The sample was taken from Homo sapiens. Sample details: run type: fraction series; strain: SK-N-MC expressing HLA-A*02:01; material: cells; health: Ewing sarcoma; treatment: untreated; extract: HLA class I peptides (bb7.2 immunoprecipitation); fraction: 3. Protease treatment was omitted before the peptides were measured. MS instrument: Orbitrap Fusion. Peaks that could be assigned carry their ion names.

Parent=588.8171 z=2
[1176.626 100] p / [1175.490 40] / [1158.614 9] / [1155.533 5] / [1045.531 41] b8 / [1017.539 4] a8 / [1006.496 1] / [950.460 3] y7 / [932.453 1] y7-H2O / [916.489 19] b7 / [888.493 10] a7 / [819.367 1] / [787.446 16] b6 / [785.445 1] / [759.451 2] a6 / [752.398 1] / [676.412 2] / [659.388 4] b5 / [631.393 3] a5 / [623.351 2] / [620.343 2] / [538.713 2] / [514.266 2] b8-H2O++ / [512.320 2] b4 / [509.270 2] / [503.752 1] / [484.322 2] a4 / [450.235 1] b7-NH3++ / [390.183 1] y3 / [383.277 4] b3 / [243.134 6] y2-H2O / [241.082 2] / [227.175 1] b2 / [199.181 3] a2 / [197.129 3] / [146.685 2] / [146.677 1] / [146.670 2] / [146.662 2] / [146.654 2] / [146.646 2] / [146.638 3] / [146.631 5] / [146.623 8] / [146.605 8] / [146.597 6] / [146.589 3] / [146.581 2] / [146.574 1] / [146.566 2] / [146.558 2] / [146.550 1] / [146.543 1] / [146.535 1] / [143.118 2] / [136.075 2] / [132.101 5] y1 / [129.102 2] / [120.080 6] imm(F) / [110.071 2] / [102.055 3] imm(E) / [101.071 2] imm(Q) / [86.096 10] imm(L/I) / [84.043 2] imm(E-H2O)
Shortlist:
1) LLREFQEEI: 0.99
Modifications: none
Theoretical neutral mass: 1175.6186 Da
Share of listed intensity explained: 65%
Measured neutral mass: 1175.620 Da
Residues the ladder does not order: none